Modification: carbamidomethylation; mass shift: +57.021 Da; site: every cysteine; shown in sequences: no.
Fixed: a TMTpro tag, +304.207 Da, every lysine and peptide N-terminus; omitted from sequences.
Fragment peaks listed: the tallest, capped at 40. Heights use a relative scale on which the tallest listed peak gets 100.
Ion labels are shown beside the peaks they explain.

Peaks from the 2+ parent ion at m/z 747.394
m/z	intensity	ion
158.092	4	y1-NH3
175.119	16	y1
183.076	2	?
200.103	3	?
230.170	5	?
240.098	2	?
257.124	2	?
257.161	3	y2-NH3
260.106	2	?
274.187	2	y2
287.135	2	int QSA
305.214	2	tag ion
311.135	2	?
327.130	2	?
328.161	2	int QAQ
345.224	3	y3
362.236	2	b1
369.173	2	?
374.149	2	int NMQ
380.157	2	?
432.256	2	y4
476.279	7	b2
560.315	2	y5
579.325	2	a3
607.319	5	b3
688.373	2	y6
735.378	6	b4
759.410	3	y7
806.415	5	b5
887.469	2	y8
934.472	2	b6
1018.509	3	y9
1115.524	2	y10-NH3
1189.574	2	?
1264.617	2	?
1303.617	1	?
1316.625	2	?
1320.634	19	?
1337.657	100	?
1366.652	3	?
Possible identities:
1) GNMQAQQSAVR | secure
Modifications: only the fixed ones
Elemental formula: C54[13C]7H105N19[15N]2O20S
Calculated mass: 1492.7741 Da
Cleavages seen: 10 of 10
From protein: Suppressor of SWI4 1 homolog (Ppan, Q91YU8)
Location: 261-271
Taxon: Mus musculus
Neutral mass: 1492.773 Da
Order taken from the database: none

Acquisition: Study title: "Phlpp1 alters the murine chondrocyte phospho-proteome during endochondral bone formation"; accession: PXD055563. The sample comes from Mus musculus. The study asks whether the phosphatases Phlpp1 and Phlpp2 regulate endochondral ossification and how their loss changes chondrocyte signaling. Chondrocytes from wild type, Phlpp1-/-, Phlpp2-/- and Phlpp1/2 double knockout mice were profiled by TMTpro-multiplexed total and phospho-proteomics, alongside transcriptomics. Sample details: material: chondrocytes; extract: total protein (unenriched); fraction: 08. The protein sample was treated with trypsin for digestion. Acquisition instrument: Orbitrap Fusion Lumos.